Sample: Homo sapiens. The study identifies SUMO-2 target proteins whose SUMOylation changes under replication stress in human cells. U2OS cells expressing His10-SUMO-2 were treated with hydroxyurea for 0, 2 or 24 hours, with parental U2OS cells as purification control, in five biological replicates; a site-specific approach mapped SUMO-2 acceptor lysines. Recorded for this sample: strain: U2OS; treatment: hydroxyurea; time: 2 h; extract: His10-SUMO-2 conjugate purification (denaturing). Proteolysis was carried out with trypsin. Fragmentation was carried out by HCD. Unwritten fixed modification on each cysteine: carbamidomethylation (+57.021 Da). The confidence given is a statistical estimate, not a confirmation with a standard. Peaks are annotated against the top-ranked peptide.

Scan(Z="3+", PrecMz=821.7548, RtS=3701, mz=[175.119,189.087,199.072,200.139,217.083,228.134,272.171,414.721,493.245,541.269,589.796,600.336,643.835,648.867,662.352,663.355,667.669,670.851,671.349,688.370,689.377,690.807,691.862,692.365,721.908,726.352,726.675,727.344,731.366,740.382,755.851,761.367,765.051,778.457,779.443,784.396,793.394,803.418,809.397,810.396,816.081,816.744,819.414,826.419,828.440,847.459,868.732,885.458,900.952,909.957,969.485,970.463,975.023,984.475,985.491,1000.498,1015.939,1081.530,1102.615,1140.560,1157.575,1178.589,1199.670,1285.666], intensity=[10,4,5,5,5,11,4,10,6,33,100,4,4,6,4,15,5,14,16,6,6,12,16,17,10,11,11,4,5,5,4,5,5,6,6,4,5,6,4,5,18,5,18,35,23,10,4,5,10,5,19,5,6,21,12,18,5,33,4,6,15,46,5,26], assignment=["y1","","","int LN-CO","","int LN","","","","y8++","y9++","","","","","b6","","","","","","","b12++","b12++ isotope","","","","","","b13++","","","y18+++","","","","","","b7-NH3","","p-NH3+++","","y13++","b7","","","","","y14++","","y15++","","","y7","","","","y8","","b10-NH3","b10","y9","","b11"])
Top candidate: LGLNQHYPSFKPPPFQYHHR
Conf.: fairly high
Modifications: none; Theoretical neutral mass: 2462.2396 Da; Share of listed intensity explained: 61%; Cleavages seen: 9 of 19; Source protein: PR domain zinc finger protein 2 (PRDM2, Q13029); Protein positions: 1289-1308; Order taken from the database: L1-G2, L3-Q5, P8-F10, P14-H19